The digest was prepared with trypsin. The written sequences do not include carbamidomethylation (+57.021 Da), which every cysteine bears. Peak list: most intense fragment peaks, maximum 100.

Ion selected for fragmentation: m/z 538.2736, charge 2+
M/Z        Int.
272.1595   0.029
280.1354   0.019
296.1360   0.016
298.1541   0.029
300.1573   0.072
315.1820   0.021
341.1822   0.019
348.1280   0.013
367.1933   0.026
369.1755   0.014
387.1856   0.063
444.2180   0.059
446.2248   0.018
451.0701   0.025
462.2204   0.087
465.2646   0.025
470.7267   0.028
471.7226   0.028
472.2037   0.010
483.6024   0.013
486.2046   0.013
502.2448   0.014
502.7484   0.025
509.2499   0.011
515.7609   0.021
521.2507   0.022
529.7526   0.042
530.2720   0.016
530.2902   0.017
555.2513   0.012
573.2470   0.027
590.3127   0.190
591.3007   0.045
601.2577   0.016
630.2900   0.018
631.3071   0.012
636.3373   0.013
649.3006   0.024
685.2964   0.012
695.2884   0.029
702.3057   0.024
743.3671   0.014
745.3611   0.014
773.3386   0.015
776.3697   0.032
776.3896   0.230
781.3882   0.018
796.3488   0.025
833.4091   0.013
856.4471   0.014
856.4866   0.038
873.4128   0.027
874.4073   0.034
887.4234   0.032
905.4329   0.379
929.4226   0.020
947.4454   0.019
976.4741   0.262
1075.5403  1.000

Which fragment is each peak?
1075.5403 is prec, 905.4329 is y_7, 976.4741 is y_8, 776.3896 is y_6, 590.3127 is y_5, 462.2204 is y_4, 300.1573 is b_3, 387.1856 is int. KEE, 444.2180 is y_7-H2O²⁺, 529.7526 is prec-NH3²⁺, 887.4234 is y_7-H2O, 272.1595 is a_3, 315.1820 is int. WK, 929.4226 is b_8, 369.1755 is int. KEE-H2O, 743.3671 is b_6

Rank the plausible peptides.
VAEWKEEGK, probability 0.99